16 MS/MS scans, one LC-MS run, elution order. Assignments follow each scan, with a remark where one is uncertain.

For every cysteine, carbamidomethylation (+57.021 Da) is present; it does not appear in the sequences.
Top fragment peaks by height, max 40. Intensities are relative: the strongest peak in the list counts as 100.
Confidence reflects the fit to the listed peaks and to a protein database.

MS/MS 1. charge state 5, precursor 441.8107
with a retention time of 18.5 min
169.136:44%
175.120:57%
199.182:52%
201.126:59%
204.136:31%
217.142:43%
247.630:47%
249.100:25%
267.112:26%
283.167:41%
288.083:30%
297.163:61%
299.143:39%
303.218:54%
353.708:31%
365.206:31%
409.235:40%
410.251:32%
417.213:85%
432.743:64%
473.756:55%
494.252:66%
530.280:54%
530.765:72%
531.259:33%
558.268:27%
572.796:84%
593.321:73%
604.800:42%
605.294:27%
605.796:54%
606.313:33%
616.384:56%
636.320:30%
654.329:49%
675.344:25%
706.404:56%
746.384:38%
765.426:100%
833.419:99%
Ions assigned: y1 at 175.12, b3 at 288.08, y3 at 409.24, y10 2+ at 572.80, y11 2+ at 654.33, y6 at 765.43
Top candidate: DGDIGNYYYGQGHPMKPHR
How sure: strong, 90%
Elemental formula: C97H137N29O29S; Backbone bonds with an ion: 6 of 18; Stretches of unproven order: D1-D3, I4-Y8, G10-H13, P14-K16, P17-H18

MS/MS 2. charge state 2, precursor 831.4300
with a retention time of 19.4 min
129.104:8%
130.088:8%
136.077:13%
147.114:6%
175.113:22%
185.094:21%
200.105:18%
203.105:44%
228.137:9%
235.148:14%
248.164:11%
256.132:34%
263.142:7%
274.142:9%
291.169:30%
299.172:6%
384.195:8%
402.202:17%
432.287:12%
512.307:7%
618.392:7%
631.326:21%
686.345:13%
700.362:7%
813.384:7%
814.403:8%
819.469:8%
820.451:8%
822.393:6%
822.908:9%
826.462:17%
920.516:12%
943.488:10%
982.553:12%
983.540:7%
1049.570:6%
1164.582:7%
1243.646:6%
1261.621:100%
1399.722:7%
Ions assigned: immonium Y at 136.08, a2 at 235.15, b2 at 263.14, y13 2+ at 700.36, prec-NH3 2+ at 822.91, y7 at 826.46, y9 at 982.55
Top candidate: YVSSNEGVSQVSLHR
How sure: weak, 40%
Alternative assignments: none of these - weak, 60%

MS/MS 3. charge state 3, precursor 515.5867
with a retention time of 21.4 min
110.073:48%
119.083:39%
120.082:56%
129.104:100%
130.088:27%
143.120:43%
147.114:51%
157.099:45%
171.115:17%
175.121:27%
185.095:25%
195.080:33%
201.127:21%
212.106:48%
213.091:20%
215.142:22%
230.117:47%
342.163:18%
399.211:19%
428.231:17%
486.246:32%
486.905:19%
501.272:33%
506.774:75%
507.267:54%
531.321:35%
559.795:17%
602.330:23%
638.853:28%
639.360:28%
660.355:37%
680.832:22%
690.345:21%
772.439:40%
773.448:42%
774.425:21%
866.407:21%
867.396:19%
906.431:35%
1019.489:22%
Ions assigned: immonium H at 110.07, immonium F at 120.08, a2 at 157.10, y1 at 175.12, b2 at 185.10, y3 at 399.21, y4 at 486.25, y12 2+ at 680.83, y6 at 690.35, y8 at 906.43, y9 at 1019.49
Top candidate: SPFGHLSEGFSHSR
How sure: strong, 90%
Elemental formula: C68H97N21O21; Backbone bonds with an ion: 7 of 13; Stretches of unproven order: S1-P2, F3-H5, S7-E8, G9-F10, H12-S13

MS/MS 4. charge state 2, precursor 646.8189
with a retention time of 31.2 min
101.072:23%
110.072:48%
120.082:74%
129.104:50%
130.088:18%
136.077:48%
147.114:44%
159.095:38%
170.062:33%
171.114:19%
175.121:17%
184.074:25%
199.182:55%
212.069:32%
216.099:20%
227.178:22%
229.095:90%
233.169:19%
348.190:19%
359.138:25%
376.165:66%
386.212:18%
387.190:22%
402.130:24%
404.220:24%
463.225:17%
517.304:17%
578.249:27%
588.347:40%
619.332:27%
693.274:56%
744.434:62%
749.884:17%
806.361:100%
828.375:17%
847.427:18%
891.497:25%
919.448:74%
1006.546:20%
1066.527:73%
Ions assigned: immonium Q at 101.07, immonium F at 120.08, y1-H2O at 129.10, y1-NH3 at 130.09, y1 at 147.11, y3-H2O at 386.21, y3-NH3 at 387.19, b4 at 402.13, y3 at 404.22, y4 at 517.30, y5 at 588.35, y7 at 744.43, y8 at 891.50
Top candidate: DGNDFGVAIQEK
How sure: very strong, 99%
Elemental formula: C55H85N15O21; Backbone bonds with an ion: 6 of 11; Stretches of unproven order: D1-D4, G6-V7, Q10-E11

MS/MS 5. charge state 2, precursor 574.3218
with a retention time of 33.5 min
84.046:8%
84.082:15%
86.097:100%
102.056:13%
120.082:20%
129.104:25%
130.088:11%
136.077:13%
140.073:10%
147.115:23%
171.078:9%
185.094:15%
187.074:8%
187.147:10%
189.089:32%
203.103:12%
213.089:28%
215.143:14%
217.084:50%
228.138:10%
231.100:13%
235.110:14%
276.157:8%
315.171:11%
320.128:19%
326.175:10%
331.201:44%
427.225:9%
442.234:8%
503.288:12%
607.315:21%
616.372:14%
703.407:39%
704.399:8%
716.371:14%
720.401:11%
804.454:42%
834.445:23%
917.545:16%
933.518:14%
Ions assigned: immonium E-H2O at 84.05, immonium K-NH3 at 84.08, immonium L/I at 86.10, a1 at 102.06, y1-H2O at 129.10, y1-NH3 at 130.09, y1 at 147.12, int TS-H2O at 171.08, int TL-CO at 187.15, int TS at 189.09, a2 at 203.10, b2-H2O at 213.09, int TL at 215.14, int LN at 228.14, b2 at 231.10, y2 at 276.16, int SLN at 315.17, b3-H2O at 326.18, b4-H2O at 427.23, y4 at 503.29, y5 at 616.37, y6 at 703.41, y7 at 804.45, y8 at 917.55
Top candidate: ETLTSLNLEK
How sure: very strong, 99%
Elemental formula: C49H86N12O19; Backbone bonds with an ion: 7 of 9; Stretches of unproven order: E1-T2, N7-L8

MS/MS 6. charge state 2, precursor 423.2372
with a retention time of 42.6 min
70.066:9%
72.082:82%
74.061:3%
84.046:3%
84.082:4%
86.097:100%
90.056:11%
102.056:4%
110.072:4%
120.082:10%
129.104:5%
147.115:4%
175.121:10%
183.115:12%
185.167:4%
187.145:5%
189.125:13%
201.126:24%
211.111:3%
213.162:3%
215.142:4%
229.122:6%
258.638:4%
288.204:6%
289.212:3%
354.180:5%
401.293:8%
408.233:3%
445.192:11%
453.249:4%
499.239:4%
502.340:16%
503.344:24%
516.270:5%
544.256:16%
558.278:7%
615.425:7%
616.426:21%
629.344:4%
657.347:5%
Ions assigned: immonium V at 72.08, immonium L/I at 86.10, y1 at 90.06, a2 at 129.10, int VL-CO at 185.17, y2 at 189.13, int VL at 213.16, b5 at 445.19, a6 at 516.27, b6 at 544.26, b7 at 657.35
Top candidate: VGGACVLVA
How sure: weak, 60%
Alternative assignments: none of these - weak, 40%

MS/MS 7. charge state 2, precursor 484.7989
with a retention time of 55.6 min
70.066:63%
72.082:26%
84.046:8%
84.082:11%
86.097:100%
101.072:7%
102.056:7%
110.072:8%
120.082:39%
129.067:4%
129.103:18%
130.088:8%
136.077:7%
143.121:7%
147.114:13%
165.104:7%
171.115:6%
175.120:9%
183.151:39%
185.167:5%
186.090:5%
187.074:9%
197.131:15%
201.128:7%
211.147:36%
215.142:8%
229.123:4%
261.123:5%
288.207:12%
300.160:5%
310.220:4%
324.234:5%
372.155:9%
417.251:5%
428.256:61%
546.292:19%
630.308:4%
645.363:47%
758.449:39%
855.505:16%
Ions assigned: immonium P at 70.07, immonium V at 72.08, immonium E-H2O at 84.05, immonium L/I at 86.10, immonium E at 102.06, y1 at 175.12, a2 at 183.15, int VE-CO at 201.13, b2 at 211.15, int VE at 229.12, y2 at 288.21, b3 at 324.23, y3 at 417.25, y7 2+ at 428.26, y4 at 546.29, y5 at 645.36, y6 at 758.45, y7 at 855.51
Top candidate: LPLVEELR
How sure: very strong, 99%
Elemental formula: C44H77N11O13; Backbone bonds with an ion: 7 of 7; Stretches of unproven order: none

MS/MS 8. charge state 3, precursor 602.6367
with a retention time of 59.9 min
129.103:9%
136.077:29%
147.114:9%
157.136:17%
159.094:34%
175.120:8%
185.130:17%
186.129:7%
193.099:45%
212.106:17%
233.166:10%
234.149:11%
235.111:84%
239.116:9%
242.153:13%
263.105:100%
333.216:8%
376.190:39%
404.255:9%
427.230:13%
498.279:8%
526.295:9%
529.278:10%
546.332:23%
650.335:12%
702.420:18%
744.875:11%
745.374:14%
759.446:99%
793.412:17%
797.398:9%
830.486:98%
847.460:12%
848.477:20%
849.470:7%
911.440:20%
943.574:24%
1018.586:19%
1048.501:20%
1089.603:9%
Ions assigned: immonium Y at 136.08, immonium W at 159.09, y1 at 175.12, a2 at 193.10, y5 at 650.34, y12 2+ at 744.88, y12 2+ iso1 at 745.37, y13 2+ at 793.41, y6 at 797.40, y7 at 911.44, y8 at 1048.50
Top candidate: GYPNVNIHNFTTSWR
How sure: very strong, 98%
Elemental formula: C82H116N24O23; Backbone bonds with an ion: 7 of 14; Stretches of unproven order: G1-Y2, N4-I7, T11-W14

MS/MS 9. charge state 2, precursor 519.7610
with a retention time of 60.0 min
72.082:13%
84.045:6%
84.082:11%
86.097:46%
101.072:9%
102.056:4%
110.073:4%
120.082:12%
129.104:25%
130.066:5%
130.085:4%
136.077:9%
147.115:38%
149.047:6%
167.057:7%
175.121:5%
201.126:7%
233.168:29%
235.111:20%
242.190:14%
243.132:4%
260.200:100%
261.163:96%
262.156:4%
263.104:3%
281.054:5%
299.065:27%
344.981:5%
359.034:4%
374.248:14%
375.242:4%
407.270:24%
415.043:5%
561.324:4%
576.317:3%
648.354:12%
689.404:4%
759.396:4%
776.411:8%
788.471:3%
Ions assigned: immonium Q-NH3 at 84.05, immonium L/I at 86.10, immonium Q at 101.07, immonium F at 120.08, y1 at 175.12, a2 at 235.11, y2 at 262.16, b2 at 263.10, y3 at 375.24, y4 at 561.32, y5 at 648.35, y6-NH3 at 759.40, y6 at 776.41
Top candidate: DFQSWLSR
How sure: strong, 90%
Elemental formula: C47H67N13O14; Backbone bonds with an ion: 6 of 7; Stretches of unproven order: D1-F2

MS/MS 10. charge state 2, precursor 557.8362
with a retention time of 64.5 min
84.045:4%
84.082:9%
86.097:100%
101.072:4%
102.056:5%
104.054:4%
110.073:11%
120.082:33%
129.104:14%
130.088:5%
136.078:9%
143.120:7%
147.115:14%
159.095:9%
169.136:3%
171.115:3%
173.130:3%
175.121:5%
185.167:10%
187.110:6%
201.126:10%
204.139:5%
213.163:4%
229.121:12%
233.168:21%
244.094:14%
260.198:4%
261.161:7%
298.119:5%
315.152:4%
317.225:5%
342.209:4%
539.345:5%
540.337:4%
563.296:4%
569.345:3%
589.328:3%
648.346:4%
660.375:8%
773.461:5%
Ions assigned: immonium K-NH3 at 84.08, immonium L/I at 86.10, y1-H2O at 129.10, y1-NH3 at 130.09, y1 at 147.12, y2-NH3 at 187.11, a2 at 201.13, y2 at 204.14, b2 at 229.12, b3 at 342.21, y8 at 660.38, y9 at 773.46
Top candidate: DLLLAAAAATGK
How sure: moderate, 65%
Alternative assignments: DILLISQNAK - very weak, 25%
Another sequence also explains some of the peaks.

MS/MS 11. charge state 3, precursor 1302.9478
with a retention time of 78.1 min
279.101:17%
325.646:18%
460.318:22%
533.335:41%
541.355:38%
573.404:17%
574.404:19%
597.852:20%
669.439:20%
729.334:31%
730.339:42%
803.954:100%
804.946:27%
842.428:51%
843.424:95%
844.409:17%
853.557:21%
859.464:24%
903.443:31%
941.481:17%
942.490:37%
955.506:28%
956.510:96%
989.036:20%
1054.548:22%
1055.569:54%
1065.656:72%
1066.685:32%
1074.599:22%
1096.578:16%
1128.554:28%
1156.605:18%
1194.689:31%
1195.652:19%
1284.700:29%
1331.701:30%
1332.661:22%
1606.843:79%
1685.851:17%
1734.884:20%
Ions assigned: b2 at 279.10, y10 2+ at 533.34, y5 at 541.36, y11 2+ at 597.85, y6 at 669.44, y15 2+ at 803.95, y8 at 853.56, y16-H2O 2+ at 859.46, y18 2+ at 989.04, y10 at 1065.66, y20 2+ at 1096.58, y11 at 1194.69, y31 2+ at 1685.85
Top candidate: YDEEGGGEEDQDYDLSQLQQ(deam)PDTVEPDAIKPVGIR
How sure: weak, 40%
Alternative assignments: YDEEGGGEEDQDYDLSQLQ(deam)QPDTVEPDAIKPVGIR - very weak, 35%; YDEEGGGEEDQDYDLSQ(deam)LQQPDTVEPDAIKPVGIR - very weak, 5%; none of these - very weak, 20%
Localization is not certain.

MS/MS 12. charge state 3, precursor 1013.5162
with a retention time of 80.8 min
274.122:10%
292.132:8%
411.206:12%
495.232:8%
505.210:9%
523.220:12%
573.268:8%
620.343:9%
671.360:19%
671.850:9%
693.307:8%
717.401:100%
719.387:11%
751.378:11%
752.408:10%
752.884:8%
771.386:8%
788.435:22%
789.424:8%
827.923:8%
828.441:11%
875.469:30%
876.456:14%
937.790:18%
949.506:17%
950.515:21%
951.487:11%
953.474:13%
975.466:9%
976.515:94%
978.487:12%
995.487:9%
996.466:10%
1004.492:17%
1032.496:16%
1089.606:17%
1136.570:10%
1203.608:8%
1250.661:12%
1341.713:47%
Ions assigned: b3-H2O at 274.12, b3 at 292.13, y6 at 620.34, b8-H2O at 693.31, y7 at 717.40, y8 at 788.44, y9 at 875.47, b21 2+ at 975.47, y10 at 976.52, b12-H2O at 1032.50, y11 at 1089.61
Top candidate: FSGFGSGAGGKPLEGLSN(deam)GNNITSAPPFASAK
How sure: weak, 45%
Alternative assignments: FSGFGSGAGGKPLEGLSNGNN(deam)ITSAPPFASAK - very weak, 10%; none of these - weak, 45%
Localization is not certain.

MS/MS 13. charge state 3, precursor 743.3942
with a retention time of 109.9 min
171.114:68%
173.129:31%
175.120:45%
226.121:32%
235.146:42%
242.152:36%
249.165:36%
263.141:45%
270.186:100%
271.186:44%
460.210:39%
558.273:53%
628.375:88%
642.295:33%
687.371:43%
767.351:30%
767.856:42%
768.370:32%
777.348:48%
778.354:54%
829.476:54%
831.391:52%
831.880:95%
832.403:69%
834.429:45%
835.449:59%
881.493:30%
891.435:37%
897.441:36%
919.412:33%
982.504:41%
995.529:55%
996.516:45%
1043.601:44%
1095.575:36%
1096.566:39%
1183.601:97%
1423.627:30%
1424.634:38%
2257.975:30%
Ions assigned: y1 at 175.12, b7 2+ at 460.21, b9-H2O 2+ at 558.27, y7 at 881.49, b7 at 919.41, y8 at 995.53
Top candidate: CHEHIEILTVNGELLFFR isolated at M+1
How sure: weak, 40%
Alternative assignments: CHEHIEILTVN(deam)GELLFFR - very weak, 20%; none of these - weak, 40%
The 1 Da shift has two readings: isotope or deamidation.

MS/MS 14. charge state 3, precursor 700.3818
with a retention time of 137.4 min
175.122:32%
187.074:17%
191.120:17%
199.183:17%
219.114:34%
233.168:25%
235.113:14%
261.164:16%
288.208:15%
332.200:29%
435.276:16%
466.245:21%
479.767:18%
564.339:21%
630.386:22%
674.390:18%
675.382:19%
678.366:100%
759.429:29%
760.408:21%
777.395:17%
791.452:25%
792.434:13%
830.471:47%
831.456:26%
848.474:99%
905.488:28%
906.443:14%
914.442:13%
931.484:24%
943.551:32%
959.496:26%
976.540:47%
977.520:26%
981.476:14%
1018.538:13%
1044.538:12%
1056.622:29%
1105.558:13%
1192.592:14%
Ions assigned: y1 at 175.12, a2 at 191.12, b2 at 219.11, int FL-CO at 233.17, int FL at 261.16, y2 at 288.21, b3 at 332.20, y3 at 435.28, y8-H2O 2+ at 479.77, y5 at 678.37, y6 at 791.45, y7-H2O at 830.47, y7-NH3 at 831.46, y7 at 848.47, b16 2+ at 906.44, y8-NH3 at 959.50, y8 at 976.54, b9-NH3 at 977.52, y9 at 1105.56, y10 at 1192.59
Top candidate: FALLK(carb)GSFSEQGINEFLR
How sure: strong, 90%
Elemental formula: C96H147N25O28; Backbone bonds with an ion: 11 of 17; Stretches of unproven order: F1-A2, L4-F8, N14-E15

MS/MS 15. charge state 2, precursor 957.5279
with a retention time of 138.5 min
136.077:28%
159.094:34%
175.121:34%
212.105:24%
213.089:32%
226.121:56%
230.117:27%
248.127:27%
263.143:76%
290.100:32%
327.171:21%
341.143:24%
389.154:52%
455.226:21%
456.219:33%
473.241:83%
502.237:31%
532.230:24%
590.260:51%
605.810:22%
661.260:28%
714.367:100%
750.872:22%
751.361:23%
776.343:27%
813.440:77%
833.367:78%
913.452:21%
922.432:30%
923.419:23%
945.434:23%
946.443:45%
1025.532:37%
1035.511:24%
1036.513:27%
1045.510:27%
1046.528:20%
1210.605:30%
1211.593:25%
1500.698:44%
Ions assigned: y2 at 263.14, b3 at 290.10, b5 at 532.23
Top candidate: SSDLEVQLDVNLKPLPF
How sure: very weak, 25%
Alternative assignments: none of these - moderate, 75%

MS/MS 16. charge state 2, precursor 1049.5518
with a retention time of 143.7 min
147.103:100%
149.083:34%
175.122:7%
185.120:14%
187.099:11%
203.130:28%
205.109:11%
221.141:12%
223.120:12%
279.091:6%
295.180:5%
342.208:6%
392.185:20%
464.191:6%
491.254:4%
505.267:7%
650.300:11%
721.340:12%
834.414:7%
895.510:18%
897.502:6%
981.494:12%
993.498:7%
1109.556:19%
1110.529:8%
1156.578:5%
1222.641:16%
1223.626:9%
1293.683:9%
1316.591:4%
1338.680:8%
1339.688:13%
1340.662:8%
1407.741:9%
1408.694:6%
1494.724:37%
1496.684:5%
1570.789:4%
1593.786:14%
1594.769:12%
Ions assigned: y1 at 175.12, int DLL at 342.21, b3 at 392.19, y3 at 464.19, b4 at 505.27, y5 at 650.30, y6 at 721.34, y7 at 834.41, y8 at 981.49, y9 at 1109.56, y10 at 1222.64, y11 at 1293.68, y12 at 1407.74, y13 at 1494.72, y14 at 1593.79
Top candidate: YDLLVSNAIQFLASVCER
How sure: very strong, 99%
Elemental formula: C93H148N24O29S; Backbone bonds with an ion: 13 of 17; Stretches of unproven order: Y1-L3, S14-V15, C16-E17

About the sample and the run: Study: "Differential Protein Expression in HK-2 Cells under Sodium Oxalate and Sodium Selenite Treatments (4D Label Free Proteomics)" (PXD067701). The material is from Homo sapiens. The sample: strain: HK-2; material: cells. Proteins were subjected to digestion with trypsin. Spectra were acquired by HCD fragmentation; the instrument was Q Exactive.